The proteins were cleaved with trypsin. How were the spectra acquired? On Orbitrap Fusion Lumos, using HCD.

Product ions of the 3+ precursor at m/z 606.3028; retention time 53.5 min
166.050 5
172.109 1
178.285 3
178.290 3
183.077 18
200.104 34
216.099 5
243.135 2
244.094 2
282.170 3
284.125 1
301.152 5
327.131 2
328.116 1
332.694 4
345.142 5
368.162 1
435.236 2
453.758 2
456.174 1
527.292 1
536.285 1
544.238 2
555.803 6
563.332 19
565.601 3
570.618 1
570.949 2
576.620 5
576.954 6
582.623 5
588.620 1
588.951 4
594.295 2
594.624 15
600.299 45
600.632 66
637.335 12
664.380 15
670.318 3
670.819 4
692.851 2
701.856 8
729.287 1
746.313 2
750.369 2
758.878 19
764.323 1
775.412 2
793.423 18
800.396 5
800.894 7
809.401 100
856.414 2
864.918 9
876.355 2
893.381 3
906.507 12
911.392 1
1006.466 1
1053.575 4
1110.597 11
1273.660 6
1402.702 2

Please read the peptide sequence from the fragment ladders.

With a charge of 3+, the precursor at m/z 606.3028 amounts to 1815.887 Da as a neutral molecule.

y ions read from the C-terminal end; the starting point is water plus a proton (19.018):
y? 563.332: +544.314 = a gap, not read here
y? 664.380: +101.048 = T
y? 793.423: +129.043 = E
y? 906.507: +113.084 = L/I
y? 1053.575: +147.068 = F
y? 1110.597: +57.022 = G
y? 1273.660: +163.063 = Y
y? 1402.702: +129.042 = E
End of the y ladder to MH+: 414.19 = a gap, not read here

b ions, from the N-terminus, starting at a proton (1.007):
b2 200.104: +199.097 = perhaps A + Q (order unknown)
b3 301.152: +101.048 = T
b5 544.238: +243.086 = perhaps D + Q, or E + N, or G + W (order unknown)
b7 764.323: +220.085 = perhaps G + Y (order unknown)
b8 911.392: +147.069 = F

b 301.152 plus y 1402.702 differs from the neutral mass plus two protons by 114.05 = N

These singly charged ions give only part of the sequence: <gap 199.097>TNEYGFLET<gap 544.314>. Leu and Ile weigh the same, so both are written L.

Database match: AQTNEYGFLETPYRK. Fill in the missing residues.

The gap of 199.097 is AQ, calculated 199.096.
The gap of 544.314 is PYRK, calculated 544.312.
Total: 1815.879 Da calculated, 1815.887 Da from the precursor.

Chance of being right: 99%
Peaks accounted for: 563.332: y4, 282.170: y4^2+, 664.380: y5, 332.694: y5^2+, 793.423: y6, 906.507: y7, 453.758: y7^2+, 1053.575: y8, 527.292: y8^2+, 1110.597: y9, 555.803: y9^2+, 1273.660: y10, 637.335: y10^2+, 1402.702: y11, 701.856: y11^2+, 758.878: y12^2+, 809.401: y13^2+, 582.623: y14^3+, 200.104: b2, 301.152: b3, 544.238: b5, 764.323: b7, 911.392: b8, 775.412: y6-H2O, 692.851: y11-H2O^2+, 750.369: y12-NH3^2+, 800.396: y13-H2O^2+, 800.894: y13-NH3^2+, 864.918: y14-NH3^2+, 183.077: b2-NH3, 284.125: b3-NH3, 746.313: b7-H2O, 893.381: b8-H2O, 1006.466: b9-H2O, 172.109: a2, 600.299: precursor-H2O^3+, 600.632: precursor-NH3^3+, 216.099: internal TN, 243.135: internal LE, 244.094: internal NE, 327.131: internal TNE-H2O, 345.142: internal TNE, 368.162: internal YGF